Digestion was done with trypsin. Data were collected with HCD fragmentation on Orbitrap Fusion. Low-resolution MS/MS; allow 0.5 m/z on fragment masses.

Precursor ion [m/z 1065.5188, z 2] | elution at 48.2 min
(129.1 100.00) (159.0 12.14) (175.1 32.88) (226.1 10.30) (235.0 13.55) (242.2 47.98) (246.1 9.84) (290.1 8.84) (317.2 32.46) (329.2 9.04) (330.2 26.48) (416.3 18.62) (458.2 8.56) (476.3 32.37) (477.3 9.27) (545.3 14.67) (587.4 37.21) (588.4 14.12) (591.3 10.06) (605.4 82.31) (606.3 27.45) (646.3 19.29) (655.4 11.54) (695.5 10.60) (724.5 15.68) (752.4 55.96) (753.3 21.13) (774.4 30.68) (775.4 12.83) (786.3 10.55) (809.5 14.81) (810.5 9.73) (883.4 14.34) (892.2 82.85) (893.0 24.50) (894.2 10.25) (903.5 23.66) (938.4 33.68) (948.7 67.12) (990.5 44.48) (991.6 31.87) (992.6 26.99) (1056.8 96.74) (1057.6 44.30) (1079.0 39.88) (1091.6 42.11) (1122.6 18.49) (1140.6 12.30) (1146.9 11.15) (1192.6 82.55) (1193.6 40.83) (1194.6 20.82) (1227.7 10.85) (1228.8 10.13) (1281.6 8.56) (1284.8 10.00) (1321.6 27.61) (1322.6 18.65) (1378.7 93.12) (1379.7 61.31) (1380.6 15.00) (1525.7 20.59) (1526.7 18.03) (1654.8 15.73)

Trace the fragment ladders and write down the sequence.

Given a precursor m/z of 1065.5188 and a charge of 2+, the neutral mass equals 2129.023 Da.

Starting from water plus a proton (19.018), the y series reads from the C-terminus:
y1 175.1: +156.1 = R
y2 246.1: +71.0 = A
y3 317.2: +71.1 = A
y4 416.3: +99.1 = V
y5 545.3: +129.0 = E
y6 646.3: +101.0 = T
y7 774.4: +128.1 = K/Q
y8 903.5: +129.1 = E
y9 990.5: +87.0 = S
y10 1091.6: +101.1 = T
y11 1192.6: +101.0 = T
y12 1321.6: +129.0 = E
y13 1378.7: +57.1 = G
y14 1525.7: +147.0 = F
y15 1654.8: +129.1 = E
The whole peptide (MH+) lies 475.2 above the last y ion, matching residues left unassigned

b-ion series, N-terminus onward, starting at 1.007 (a proton):
b? 235.0: +234.0 = residues left unassigned
b? 476.3: +241.3 = possibly K/Q + L/I (order not shown)
b? 605.4: +129.1 = E
b? 752.4: +147.0 = F
b? 809.5: +57.1 = G
b? 938.4: +128.9 = E
b? 1140.6: +202.2 = possibly A + M, or C + V, or D + S, or T + T (order not shown)
b? 1227.7: +87.1 = S

That gives <gap 234.0><gap 241.3>EFGETTSE(K/Q)TEVAAR; these steps do not settle the rest.

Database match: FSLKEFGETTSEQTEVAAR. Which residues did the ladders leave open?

The gap of 234.0 is FS, calculated 234.100.
The gap of 241.3 is LK, calculated 241.179.
Total: 2129.028 Da calculated, 2129.023 Da from the precursor.

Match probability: 99%
Marked peaks: 175.1 [y1], 235.0 [b2], 246.1 [y2], 317.2 [y3], 330.2 [b3-H2O], 416.3 [y4], 458.2 [b4-H2O], 476.3 [b4], 477.3 [b4 M+1], 545.3 [y5], 587.4 [b5-H2O], 605.4 [b5], 606.3 [b5 M+1], 646.3 [y6], 752.4 [b6], 753.3 [b6 M+1], 774.4 [y7], 775.4 [y7 M+1], 809.5 [b7], 810.5 [b7 M+1], 892.2 [y16++], 903.5 [y8], 938.4 [b8], 948.7 [y17++], 990.5 [y9], 991.6 [y9 M+1], 1056.8 [precursor-H2O++], 1091.6 [y10], 1122.6 [b10-H2O], 1140.6 [b10], 1192.6 [y11], 1193.6 [y11 M+1], 1227.7 [b11], 1228.8 [b11 M+1], 1321.6 [y12], 1322.6 [y12 M+1], 1378.7 [y13], 1379.7 [y13 M+1], 1525.7 [y14], 1526.7 [y14 M+1], 1654.8 [y15]